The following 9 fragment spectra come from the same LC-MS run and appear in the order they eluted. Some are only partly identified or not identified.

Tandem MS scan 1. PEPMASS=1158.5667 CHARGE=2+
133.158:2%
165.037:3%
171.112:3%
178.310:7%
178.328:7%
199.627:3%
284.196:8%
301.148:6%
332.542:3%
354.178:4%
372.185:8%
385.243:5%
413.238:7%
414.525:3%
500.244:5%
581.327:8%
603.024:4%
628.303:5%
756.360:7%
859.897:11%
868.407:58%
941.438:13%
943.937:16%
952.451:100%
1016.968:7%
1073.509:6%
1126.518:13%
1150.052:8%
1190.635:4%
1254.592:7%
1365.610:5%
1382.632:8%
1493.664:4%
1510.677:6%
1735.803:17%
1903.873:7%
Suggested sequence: VALEPAPQQQQGQGQQQQAD[-18.0106]GK (0.85)
Peak identities: 952.451 (y18^2), 868.407 (y16^2), 1735.803 (y16), 943.937 (y18-NH3^2), 941.438 (y9), 1126.518 (y11), 859.897 (y16-NH3^2), 284.196 (b3), 1382.632 (y13), 1150.052 (precursor-NH3^2), 372.185 (y4), 581.327 (b6), 756.360 (y7), 1016.968 (y19^2), 413.238 (b4), 1073.509 (y20^2), 301.148 (y3), 500.244 (y5), 628.303 (y6), 1365.610 (y13-NH3), 385.243 (a4), 354.178 (y4-H2O), 1493.664 (y14-NH3), 171.112 (b2)

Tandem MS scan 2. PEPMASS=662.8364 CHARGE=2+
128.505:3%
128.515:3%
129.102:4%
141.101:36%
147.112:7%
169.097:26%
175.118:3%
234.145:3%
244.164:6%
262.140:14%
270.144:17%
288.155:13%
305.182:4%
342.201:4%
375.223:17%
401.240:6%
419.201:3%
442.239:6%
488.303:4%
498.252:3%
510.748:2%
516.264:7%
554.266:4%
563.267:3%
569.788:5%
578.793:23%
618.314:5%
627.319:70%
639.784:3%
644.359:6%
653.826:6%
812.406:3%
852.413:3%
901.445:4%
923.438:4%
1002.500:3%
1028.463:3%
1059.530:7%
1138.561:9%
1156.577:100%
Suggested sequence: APPGTSQMLHASK (0.99)
Peak identities: 1156.577 (y11), 627.319 (y12^2), 141.101 (a2), 169.097 (b2), 578.793 (y11^2), 288.155 (y3-NH3), 1138.561 (y11-H2O), 1059.530 (y10), 147.112 (y1), 442.239 (y4), 653.826 (precursor-H2O^2), 618.314 (y12-H2O^2), 569.788 (y11-H2O^2), 129.102 (y1-H2O), 901.445 (y8), 305.182 (y3), 1002.500 (y9), 234.145 (y2), 510.748 (b10^2)

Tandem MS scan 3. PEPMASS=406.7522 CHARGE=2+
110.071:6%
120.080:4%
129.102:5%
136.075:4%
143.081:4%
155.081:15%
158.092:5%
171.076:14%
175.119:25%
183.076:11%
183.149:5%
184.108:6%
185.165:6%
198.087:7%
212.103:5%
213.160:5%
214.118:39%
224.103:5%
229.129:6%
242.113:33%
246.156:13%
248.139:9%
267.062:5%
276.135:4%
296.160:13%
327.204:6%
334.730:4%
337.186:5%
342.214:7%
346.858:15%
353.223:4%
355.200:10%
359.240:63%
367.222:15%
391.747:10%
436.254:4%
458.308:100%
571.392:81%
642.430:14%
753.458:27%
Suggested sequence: ST[-18.0106]ALVLAR (0.55); S[-18.0106]TALVLAR (0.35)
Peak identities for the leading candidate: 458.308 (y4), 571.392 (y5), 359.240 (y3), 214.118 (a3), 242.113 (b3), 175.119 (y1), 155.081 (T[-18.0106]A internal), 171.076 (b2), 642.430 (y6), 246.156 (y2), 355.200 (b4), 342.214 (y3-NH3), 185.165 (LV-CO internal), 327.204 (a4), 229.129 (y2-NH3), 224.103 (b3-H2O), 213.160 (LV internal), 158.092 (y1-NH3), 337.186 (b4-H2O), 436.254 (b5-H2O), 143.081 (a2)

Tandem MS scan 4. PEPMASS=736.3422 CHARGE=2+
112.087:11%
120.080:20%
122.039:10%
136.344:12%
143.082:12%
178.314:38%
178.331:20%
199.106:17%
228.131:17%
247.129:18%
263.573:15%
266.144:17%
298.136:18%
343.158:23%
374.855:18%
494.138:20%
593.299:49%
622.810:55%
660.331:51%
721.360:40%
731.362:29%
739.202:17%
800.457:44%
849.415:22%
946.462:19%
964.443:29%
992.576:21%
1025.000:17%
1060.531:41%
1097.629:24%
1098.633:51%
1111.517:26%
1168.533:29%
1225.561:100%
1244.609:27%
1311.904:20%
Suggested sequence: LHDQVQQDFGGLD (0.99)
Peak identities: 1225.561 (b11), 593.299 (b5), 721.360 (b6), 1168.533 (b10), 964.443 (b8), 1111.517 (b9), 343.158 (y4-H2O), 849.415 (b7), 120.080 (F immonium), 247.129 (y2), 228.131 (GGL internal)

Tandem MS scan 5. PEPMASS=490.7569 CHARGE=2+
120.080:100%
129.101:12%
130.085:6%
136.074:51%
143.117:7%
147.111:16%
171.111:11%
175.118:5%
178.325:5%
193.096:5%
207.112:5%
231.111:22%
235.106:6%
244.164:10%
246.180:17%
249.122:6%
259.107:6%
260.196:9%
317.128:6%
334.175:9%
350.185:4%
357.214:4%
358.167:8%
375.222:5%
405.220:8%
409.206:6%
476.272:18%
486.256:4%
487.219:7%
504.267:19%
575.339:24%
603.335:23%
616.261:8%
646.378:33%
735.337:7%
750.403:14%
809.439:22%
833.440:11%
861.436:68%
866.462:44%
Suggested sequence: FT[-18.0106]FVEEVK (0.90)
Peak identities: 120.080 (F immonium), 603.335 (y5), 231.111 (b2), 504.267 (y4), 246.180 (y2), 147.111 (y1), 750.403 (y6), 129.101 (y1-H2O), 833.440 (y7), 735.337 (b6), 130.085 (y1-NH3), 375.222 (y3), 486.256 (y4-H2O), 350.185 (a3), 357.214 (y3-H2O)

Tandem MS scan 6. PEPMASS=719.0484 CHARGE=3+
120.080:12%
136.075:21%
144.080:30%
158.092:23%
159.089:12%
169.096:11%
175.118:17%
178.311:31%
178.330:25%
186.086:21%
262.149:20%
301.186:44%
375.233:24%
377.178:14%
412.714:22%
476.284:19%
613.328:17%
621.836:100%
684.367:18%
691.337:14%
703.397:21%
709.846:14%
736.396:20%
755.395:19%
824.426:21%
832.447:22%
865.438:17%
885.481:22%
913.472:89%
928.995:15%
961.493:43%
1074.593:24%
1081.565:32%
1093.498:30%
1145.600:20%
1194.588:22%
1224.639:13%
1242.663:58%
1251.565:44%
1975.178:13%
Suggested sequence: RIDEVAASAPALEEQVTSLR (0.99)
Peak identities: 621.836 (y11^2), 913.472 (b9), 1242.663 (y11), 961.493 (y8), 1081.565 (b11), 375.233 (y3), 1074.593 (y9), 158.092 (y1-NH3), 412.714 (b8-H2O^2), 885.481 (a9), 832.447 (y7), 824.426 (b8-H2O), 703.397 (y6), 1145.600 (y10), 736.396 (y14^2), 755.395 (b7), 476.284 (y4), 684.367 (b6), 613.328 (b5), 175.118 (y1), 1224.639 (y11-H2O), 169.096 (AP internal)

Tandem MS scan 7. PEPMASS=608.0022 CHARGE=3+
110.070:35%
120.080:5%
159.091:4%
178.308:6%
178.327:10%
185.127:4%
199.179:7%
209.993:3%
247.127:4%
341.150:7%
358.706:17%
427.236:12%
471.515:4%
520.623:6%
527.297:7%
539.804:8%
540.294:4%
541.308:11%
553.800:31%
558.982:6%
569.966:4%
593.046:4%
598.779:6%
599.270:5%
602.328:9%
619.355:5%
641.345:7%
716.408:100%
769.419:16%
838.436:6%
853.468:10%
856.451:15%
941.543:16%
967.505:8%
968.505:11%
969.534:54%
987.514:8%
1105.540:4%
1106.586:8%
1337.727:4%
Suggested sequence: RVGIDIDSIHPSIRPF (0.90)
Peak identities: 716.408 (y6), 969.534 (b9), 110.070 (H immonium), 553.800 (b10^2), 358.706 (y6^2), 941.543 (a9), 769.419 (b7), 856.451 (b8), 427.236 (y7^2), 541.308 (b5), 853.468 (y7), 602.328 (b11^2), 1106.586 (b10), 527.297 (y9^2), 641.345 (y11^2), 838.436 (b8-H2O), 120.080 (b2-NH3^2), 619.355 (y5)

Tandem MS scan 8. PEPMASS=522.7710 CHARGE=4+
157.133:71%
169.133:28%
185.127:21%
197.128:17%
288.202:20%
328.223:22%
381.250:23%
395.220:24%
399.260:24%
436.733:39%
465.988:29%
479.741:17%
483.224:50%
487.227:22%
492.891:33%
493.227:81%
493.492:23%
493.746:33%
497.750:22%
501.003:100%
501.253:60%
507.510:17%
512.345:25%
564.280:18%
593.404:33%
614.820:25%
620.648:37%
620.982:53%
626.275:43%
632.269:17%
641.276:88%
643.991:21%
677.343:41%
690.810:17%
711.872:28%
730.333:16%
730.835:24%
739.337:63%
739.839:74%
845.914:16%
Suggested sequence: ALTLLVPVGGELPSRDEIR and an iron(III) ion in place of three protons (+52.911 Da), position not fixed by the fragments (0.40)
Peak identities: 641.276 (y11^2), 493.227 (y13^3), 739.839 (y13^2 M+1), 157.133 (a2), 739.337 (y13^2), 436.733 (y7^2), 593.404 (b6-H2O), 512.345 (b5), 399.260 (b4), 730.835 (y13-H2O^2 M+1), 381.250 (b4-H2O), 328.223 (LTL internal), 185.127 (b2), 288.202 (y2), 632.269 (y11-H2O^2), 690.810 (y12^2), 730.333 (y13-H2O^2)

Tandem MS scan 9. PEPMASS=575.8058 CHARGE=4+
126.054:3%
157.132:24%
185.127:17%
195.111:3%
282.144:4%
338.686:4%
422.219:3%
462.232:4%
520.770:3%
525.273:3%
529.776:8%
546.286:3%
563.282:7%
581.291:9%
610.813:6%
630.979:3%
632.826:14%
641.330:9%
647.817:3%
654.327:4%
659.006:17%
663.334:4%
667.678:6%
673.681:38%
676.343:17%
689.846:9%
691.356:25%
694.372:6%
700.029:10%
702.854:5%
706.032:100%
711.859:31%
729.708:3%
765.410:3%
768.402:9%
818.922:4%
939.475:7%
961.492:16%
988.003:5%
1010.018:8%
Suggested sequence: LAPPPSTTLASPSAATDLTPLLK with a calcium ion in place of two protons (+37.947 Da); the site is not settled (0.40)
Peak identities: 711.859 (y14^2), 157.132 (a2), 676.343 (y13^2), 185.127 (b2), 961.492 (y19^2), 632.826 (y12^2), 581.291 (PPPSTT internal), 768.402 (y15^2), 529.776 (y21^4), 1010.018 (y20^2), 702.854 (y14-H2O^2), 818.922 (y16^2), 282.144 (PPS internal), 765.410 (b8)

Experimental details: Species listed for the study: Yarrowia lipolytica and Rhodotorula toruloides. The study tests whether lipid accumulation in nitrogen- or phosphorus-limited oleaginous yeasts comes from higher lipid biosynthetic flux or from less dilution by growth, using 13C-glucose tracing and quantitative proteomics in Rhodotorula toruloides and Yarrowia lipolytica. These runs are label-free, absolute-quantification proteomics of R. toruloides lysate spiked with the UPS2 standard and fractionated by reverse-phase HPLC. Experimental condition: strain: IFO0880; material: cells; method: label-free data-dependent acquisition, Orbitrap Fusion Lumos. The enzyme used for digestion was trypsin. Method used for fragmentation: HCD.